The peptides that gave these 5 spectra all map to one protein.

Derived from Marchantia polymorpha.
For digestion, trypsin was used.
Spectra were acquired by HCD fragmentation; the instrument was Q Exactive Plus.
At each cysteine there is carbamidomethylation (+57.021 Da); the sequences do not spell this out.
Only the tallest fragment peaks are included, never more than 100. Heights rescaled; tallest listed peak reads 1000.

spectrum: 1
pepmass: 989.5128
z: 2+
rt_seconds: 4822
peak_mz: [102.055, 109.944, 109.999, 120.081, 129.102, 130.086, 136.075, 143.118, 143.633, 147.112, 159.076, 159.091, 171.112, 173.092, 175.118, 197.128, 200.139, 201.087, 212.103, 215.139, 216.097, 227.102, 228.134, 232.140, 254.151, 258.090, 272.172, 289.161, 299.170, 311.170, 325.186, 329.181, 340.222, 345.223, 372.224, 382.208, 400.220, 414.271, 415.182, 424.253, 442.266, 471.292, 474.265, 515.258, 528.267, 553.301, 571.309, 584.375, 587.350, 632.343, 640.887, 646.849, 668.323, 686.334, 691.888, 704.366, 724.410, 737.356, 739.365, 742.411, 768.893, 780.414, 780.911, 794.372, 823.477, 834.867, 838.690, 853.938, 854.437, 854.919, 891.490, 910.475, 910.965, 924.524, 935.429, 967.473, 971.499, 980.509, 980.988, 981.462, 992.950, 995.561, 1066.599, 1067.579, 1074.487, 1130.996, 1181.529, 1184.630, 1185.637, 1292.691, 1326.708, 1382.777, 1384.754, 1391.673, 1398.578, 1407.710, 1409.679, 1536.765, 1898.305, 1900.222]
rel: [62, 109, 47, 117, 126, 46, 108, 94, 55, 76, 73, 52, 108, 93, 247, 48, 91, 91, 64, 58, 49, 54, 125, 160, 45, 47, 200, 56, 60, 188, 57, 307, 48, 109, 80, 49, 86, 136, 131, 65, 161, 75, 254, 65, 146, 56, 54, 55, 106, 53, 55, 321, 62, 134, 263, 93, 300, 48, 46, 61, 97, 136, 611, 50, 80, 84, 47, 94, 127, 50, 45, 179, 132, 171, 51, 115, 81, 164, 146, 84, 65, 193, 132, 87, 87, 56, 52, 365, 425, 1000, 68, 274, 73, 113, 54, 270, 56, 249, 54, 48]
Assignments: y1 (175.118) | y2 (232.140) | y3 (345.223) | y4 (474.265) | y5 (587.350) | y6 (724.410) | y7 (823.477) | y8 (924.524) | y9 (995.561) | y10 (1066.599) | y12 (1292.691) | y12^2 (646.849) | y13 (1407.710) | y13^2 (704.366) | y14 (1536.765) | y14^2 (768.893) | y16^2 (853.938) | y17^2 (910.475) | b2 (159.076) | b4 (329.181) | b5 (442.266) | b6 (571.309) | b7 (686.334) | b14 (1391.673) | b3-18 (254.151) | b4-18 (311.170) | b5-18 (424.253) | b6-18 (553.301) | b7-18 (668.323) | a5 (414.271) | precursor-18^2 (980.509) | internal-LG-28 (143.118) | internal-LG (171.112) | internal-AT (173.092) | internal-EA (201.087) | internal-PE (227.102) | internal-GLED (415.182) | imm. E (102.055) | y16^2 M+1 (854.437)
First choice: SALGLEDPEAATVHIEIGR (0.99)

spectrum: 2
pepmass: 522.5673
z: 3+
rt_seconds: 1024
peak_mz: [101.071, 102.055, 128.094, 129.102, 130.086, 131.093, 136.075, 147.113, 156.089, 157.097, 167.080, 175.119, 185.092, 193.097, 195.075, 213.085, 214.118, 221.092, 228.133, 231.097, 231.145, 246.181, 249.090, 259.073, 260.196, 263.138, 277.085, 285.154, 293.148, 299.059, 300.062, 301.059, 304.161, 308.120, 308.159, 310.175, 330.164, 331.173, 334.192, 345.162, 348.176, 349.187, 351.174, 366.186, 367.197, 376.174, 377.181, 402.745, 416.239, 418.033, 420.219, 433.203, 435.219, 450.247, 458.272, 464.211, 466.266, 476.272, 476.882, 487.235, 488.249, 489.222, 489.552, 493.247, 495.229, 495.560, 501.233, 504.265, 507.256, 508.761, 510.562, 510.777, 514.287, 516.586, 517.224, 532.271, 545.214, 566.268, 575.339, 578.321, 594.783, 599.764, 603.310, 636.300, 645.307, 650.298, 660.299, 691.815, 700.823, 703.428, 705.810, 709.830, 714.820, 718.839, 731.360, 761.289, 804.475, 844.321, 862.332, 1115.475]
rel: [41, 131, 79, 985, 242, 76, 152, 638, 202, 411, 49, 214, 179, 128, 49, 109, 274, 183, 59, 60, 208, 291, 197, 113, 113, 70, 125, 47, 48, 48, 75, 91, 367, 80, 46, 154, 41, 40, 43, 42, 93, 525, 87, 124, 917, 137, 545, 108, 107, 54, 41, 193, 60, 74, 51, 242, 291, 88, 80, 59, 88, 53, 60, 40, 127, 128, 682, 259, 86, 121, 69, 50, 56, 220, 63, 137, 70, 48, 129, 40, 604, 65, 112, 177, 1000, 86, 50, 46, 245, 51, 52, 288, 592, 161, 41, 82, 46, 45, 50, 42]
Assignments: y1 (175.119) | y2 (304.161) | y3 (433.203) | y4 (532.271) | y5 (603.310) | y6 (731.360) | y6^2 (366.186) | y8^2 (508.761) | y9^2 (566.268) | y10^2 (594.783) | y11^2 (645.307) | y12^2 (709.830) | b2 (277.085) | y11-18^2 (636.300) | y12-18^2 (700.823) | b2-64 (213.085) | b2-18 (259.073) | b10-18 (1115.475) | a2 (249.090) | precursor-64^3 (501.233) | imm. Q (101.071) | imm. E (102.055)
First choice: M(ox)ETGDREQAVEER (0.99)

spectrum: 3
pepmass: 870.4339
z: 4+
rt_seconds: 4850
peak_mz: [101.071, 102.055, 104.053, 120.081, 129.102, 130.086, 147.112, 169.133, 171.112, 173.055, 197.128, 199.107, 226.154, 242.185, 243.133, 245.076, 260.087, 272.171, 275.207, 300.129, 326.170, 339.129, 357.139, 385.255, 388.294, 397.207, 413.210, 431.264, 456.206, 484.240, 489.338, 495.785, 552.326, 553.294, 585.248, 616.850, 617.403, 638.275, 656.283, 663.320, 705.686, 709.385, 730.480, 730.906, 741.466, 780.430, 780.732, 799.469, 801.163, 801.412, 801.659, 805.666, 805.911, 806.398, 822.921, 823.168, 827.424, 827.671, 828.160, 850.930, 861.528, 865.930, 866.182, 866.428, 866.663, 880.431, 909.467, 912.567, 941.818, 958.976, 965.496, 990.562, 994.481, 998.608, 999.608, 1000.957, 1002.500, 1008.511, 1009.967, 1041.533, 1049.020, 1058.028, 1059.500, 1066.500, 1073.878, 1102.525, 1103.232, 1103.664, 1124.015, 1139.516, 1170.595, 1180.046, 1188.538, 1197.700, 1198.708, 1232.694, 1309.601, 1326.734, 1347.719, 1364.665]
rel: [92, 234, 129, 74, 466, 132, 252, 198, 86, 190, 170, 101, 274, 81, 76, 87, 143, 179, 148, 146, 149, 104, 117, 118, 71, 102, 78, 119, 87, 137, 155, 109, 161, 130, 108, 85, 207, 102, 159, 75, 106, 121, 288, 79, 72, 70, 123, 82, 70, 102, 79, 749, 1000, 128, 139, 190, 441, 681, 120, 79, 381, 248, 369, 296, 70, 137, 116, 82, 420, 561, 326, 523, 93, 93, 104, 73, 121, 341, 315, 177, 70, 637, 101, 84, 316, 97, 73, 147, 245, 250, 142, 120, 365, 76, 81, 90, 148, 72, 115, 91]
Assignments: y1 (147.112) | y2 (275.207) | y3 (388.294) | y4 (489.338) | y5 (617.403) | y6 (730.480) | y7 (861.528) | y7^2 (431.264) | y8 (990.562) | y8^2 (495.785) | y9^2 (552.326) | y10 (1232.694) | y10^2 (616.850) | y11 (1347.719) | y12^2 (730.906) | y16^2 (958.976) | y18^2 (1058.028) | y18^3 (705.686) | y20^2 (1170.595) | y20^3 (780.732) | y23^3 (909.467) | y24^3 (941.818) | y25^3 (965.496) | y26^3 (1008.511) | y27^3 (1041.533) | y28^3 (1073.878) | y28^4 (805.666) | y29^4 (827.424) | b2 (173.055) | b3 (260.087) | b4 (357.139) | b5 (456.206) | b6 (585.248) | b7 (656.283) | b11 (1139.516) | b13 (1364.665) | b19^2 (1009.967) | b20^2 (1066.500) | b21^2 (1124.015) | b22^2 (1188.538) | b24^2 (1309.601) | y1-18 (129.102) | y1-17 (130.086) | y18-18^2 (1049.020) | b4-18 (339.129) | b7-18 (638.275) | b19-18^2 (1000.957) | precursor-18^4 (865.930) | precursor-17^4 (866.182) | internal-PV-28 (169.133) | internal-PT-28 (171.112) | internal-PV (197.128) | internal-PT (199.107) | internal-PK (226.154) | internal-LK (242.185) | internal-EL (243.133) | internal-ED (245.076) | internal-PVE (326.170) | internal-PVEA (397.207) | internal-PKEE (484.240) | internal-PKEEPK (709.385) | imm. Q (101.071) | imm. E (102.055) | imm. M (104.053) | y28^4 M+1 (805.911) | y29^4 M+1 (827.671) | precursor-17^4 M+1 (866.428)
First choice: GDSPVEAPKEEPKPTPEDDLDELEMLQTLKK (0.99)

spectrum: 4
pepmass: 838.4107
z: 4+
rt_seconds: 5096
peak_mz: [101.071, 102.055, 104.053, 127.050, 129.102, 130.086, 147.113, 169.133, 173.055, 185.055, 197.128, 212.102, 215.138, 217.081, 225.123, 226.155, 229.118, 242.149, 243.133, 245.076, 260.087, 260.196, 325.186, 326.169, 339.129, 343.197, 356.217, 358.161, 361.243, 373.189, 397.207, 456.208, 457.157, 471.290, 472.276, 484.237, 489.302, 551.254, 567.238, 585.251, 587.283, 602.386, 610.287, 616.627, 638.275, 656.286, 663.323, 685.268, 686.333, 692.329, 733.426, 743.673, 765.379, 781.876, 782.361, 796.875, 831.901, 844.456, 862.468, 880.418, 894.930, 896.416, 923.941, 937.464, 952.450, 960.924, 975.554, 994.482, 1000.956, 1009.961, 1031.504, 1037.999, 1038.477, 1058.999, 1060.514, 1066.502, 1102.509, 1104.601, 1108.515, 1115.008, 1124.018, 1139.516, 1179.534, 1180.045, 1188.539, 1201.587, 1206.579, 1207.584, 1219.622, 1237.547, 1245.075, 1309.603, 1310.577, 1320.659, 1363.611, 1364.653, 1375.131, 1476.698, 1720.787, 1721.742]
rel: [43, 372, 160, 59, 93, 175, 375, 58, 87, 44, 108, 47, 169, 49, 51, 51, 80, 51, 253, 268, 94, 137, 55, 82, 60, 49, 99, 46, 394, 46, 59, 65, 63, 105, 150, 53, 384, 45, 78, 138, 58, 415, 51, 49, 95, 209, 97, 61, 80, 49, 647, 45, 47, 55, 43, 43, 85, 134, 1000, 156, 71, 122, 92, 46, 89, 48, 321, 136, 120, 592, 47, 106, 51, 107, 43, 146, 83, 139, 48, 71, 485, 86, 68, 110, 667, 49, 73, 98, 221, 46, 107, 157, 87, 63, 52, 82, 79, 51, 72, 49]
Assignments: y1 (147.113) | y2 (260.196) | y3 (361.243) | y4 (489.302) | y5 (602.386) | y6 (733.426) | y7 (862.468) | y8 (975.554) | y9 (1104.601) | y10 (1219.622) | b2 (173.055) | b3 (260.087) | b5 (456.208) | b6 (585.251) | b7 (656.286) | b11 (1139.516) | b17^2 (894.930) | b18^2 (952.450) | b19^2 (1009.961) | b20^2 (1066.502) | b21^2 (1124.018) | b22^2 (1188.539) | b23^2 (1245.075) | b24^2 (1309.603) | b25^2 (1375.131) | y1-18 (129.102) | y1-17 (130.086) | y4-18 (471.290) | y4-17 (472.276) | y7-18 (844.456) | b4-18 (339.129) | b6-18 (567.238) | b7-18 (638.275) | b19-18^2 (1000.956) | b21-18^2 (1115.008) | b22-18^2 (1179.534) | internal-PV-28 (169.133) | internal-PV (197.128) | internal-TL (215.138) | internal-ED-28 (217.081) | internal-EL-18 (225.123) | internal-PK (226.155) | internal-VE (229.118) | internal-LQ (242.149) | internal-EL (243.133) | internal-ED (245.076) | internal-LQT-18 (325.186) | internal-PVE (326.169) | internal-LQT (343.197) | internal-LDE (358.161) | internal-MLQ (373.189) | internal-PVEA (397.207) | internal-PEDD (457.157) | internal-PKEE (484.237) | internal-PEDDLD (685.268) | imm. Q (101.071) | imm. E (102.055) | imm. M (104.053) | b22-18^2 M+1 (1180.045)
First choice: GDSPVEAPKEEPKPTPEDDLDELEMLQTLK (0.99)

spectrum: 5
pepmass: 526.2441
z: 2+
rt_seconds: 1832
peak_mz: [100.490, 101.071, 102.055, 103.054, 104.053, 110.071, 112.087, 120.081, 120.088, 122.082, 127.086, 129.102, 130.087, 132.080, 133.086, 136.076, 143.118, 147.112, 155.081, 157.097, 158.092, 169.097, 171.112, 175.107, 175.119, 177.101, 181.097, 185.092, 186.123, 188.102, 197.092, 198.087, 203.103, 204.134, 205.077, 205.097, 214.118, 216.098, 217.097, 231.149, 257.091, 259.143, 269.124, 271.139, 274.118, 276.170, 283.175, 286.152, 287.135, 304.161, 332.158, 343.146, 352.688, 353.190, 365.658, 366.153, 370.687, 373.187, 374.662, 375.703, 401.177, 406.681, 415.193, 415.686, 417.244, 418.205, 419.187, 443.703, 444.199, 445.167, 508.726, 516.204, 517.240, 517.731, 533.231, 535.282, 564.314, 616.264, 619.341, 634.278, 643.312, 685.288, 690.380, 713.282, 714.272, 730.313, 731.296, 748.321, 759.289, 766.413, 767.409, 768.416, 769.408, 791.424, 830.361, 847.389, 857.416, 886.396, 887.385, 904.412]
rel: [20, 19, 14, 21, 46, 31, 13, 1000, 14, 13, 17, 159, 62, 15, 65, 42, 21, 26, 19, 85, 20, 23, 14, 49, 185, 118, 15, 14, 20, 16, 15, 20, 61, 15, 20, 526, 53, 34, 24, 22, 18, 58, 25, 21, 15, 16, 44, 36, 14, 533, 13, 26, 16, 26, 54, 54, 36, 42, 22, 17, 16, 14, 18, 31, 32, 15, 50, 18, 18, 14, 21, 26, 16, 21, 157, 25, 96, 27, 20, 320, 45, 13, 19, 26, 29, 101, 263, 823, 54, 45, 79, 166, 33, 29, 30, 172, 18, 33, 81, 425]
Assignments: y1 (175.119) | y3 (419.187) | y4 (533.231) | y5 (634.278) | y6^2 (374.662) | y7 (847.389) | y8 (904.412) | b2 (205.097) | b3 (304.161) | b4 (418.205) | b7 (748.321) | y1-17 (158.092) | y2-17 (287.135) | y4-17 (516.204) | y6-18^2 (365.658) | y6-17^2 (366.153) | y7-17 (830.361) | y7-18^2 (415.193) | y7-17^2 (415.686) | y8-18 (886.396) | y8-17 (887.385) | y8-18^2 (443.703) | y8-17^2 (444.199) | b3-18 (286.152) | b4-17 (401.177) | b6-17 (616.264) | b7-18 (730.313) | b7-17 (731.296) | a2 (177.101) | a3 (276.170) | precursor-18^2 (517.240) | precursor-17^2 (517.731) | internal-GV-28 (129.102) | internal-GV (157.097) | internal-VN-28 (186.123) | internal-NT-28 (188.102) | internal-NT-18 (198.087) | internal-VN (214.118) | internal-NT (216.098) | internal-GVN (271.139) | internal-NTND (445.167) | imm. E (102.055) | imm. R-17 (112.087) | imm. F (120.081)
First choice: FGVNTNDER (0.99)

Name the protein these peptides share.
Uncharacterized protein (AXG93_1712s1150, A0A176VYW6).

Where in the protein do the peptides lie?
FGVNTNDER (185-193), SALGLEDPEAATVHIEIGR (230-248), METGDREQAVEER (255-267), GDSPVEAPKEEPKPTPEDDLDELEMLQTLK (663-692), GDSPVEAPKEEPKPTPEDDLDELEMLQTLKK (663-693).

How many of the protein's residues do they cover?
The peptides include 72 of the 1023 residues of the protein (7%).